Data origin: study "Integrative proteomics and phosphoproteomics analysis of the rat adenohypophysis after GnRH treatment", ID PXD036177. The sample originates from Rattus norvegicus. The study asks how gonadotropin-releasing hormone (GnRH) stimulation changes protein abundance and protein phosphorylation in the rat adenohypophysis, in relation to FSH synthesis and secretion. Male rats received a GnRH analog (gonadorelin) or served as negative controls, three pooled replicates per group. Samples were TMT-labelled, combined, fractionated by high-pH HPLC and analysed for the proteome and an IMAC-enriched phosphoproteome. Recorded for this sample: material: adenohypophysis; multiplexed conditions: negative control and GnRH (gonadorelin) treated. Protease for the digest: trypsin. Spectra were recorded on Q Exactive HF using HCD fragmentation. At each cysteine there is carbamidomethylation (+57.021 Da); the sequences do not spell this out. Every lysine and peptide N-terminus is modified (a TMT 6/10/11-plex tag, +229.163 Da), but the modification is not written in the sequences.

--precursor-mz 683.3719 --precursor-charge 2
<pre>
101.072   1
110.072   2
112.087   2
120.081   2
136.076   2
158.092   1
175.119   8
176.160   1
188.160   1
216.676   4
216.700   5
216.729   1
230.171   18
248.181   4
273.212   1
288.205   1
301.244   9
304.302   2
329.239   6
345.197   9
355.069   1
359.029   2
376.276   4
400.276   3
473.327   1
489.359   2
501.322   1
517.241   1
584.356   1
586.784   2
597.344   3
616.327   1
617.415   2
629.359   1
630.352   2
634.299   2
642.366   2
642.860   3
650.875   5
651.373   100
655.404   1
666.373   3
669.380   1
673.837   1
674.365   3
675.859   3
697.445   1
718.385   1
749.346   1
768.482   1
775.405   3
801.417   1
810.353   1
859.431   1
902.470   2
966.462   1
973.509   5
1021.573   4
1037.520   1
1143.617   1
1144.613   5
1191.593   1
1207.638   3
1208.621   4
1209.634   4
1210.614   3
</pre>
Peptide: VATM[+15.9949]LATGSNR (confidence 0.90)
Precursor error: +0.6 ppm | Share of listed intensity explained: 60% | Cleavages seen: 5 of 10 | Taxon: Rattus norvegicus | Observed mass: 1364.729 Da | Order taken from the database: L5-N10
Annotation:
112.087: R-NH3 immonium
158.092: y1-NH3
175.119: y1
230.171: intact tag
301.244: a1
329.239: b1
400.276: b2
473.327: a3
501.322: b3
517.241: y5-NH3
630.352: b4-H2O
651.373: precursor-CH4SO²⁺
674.365: precursor-H2O²⁺
697.445: b5-CH4SO
718.385: y7
768.482: b6-CH4SO
801.417: y8-CH4SO
902.470: y9-CH4SO
966.462: y9
973.509: y10-CH4SO